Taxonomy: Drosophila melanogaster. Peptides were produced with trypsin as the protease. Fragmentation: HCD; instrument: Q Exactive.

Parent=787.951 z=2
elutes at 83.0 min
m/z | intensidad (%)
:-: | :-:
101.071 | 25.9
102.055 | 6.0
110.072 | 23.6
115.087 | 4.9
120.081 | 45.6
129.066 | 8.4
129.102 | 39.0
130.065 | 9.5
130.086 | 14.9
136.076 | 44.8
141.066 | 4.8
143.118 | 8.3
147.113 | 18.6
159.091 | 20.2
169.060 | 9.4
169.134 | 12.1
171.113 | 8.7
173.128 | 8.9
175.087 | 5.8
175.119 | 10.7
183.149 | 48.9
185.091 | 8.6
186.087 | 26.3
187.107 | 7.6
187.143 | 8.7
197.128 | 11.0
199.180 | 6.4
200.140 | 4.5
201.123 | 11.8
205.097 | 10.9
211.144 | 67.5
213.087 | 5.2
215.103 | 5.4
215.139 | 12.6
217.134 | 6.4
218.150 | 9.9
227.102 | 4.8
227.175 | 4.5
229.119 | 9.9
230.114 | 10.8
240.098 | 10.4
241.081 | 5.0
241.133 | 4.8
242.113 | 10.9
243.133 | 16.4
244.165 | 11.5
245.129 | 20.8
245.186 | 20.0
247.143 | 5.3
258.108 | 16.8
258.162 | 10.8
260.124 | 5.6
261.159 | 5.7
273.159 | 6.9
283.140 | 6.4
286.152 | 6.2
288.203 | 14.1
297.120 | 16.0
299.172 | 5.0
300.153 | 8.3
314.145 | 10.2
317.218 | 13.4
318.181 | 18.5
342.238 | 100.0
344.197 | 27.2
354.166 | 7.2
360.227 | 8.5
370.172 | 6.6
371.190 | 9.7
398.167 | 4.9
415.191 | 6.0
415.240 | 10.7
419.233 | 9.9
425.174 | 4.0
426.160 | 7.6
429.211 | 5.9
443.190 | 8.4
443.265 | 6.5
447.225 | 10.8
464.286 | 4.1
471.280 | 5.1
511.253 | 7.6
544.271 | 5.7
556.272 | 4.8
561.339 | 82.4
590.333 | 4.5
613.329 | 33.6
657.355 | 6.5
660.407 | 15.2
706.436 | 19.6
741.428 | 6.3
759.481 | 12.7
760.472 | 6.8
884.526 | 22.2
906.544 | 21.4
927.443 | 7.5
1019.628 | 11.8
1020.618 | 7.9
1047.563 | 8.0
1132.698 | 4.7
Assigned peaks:
147.113,y1
218.150,y2
317.218,y3
464.286,y4
561.339,y5
660.407,y6
759.481,y7
906.544,y8
1019.628,y9
186.087,b2
314.145,b3
443.190,b4
556.272,b5
129.102,y1-H2O
130.086,y1-NH3
200.140,y2-H2O
201.123,y2-NH3
169.060,b2-NH3
297.120,b3-NH3
425.174,b4-H2O
426.160,b4-NH3
286.152,a3
415.191,a4
318.181,internal FVA
344.197,internal VPF
360.227,internal LFV
371.190,internal QEL
443.265,internal FVVP
101.071,Q immonium
102.055,E immonium
120.081,F immonium
Ranking:
1. GQQELLFVVPFVAK, 0.99
PTMs: none
Chemical formula: C76H119N17O19
Monoisotopic mass: 1573.8868 Da
Explained intensity: 36%
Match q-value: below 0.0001
Species: Drosophila melanogaster
Residues the ladder does not order: G1-Q2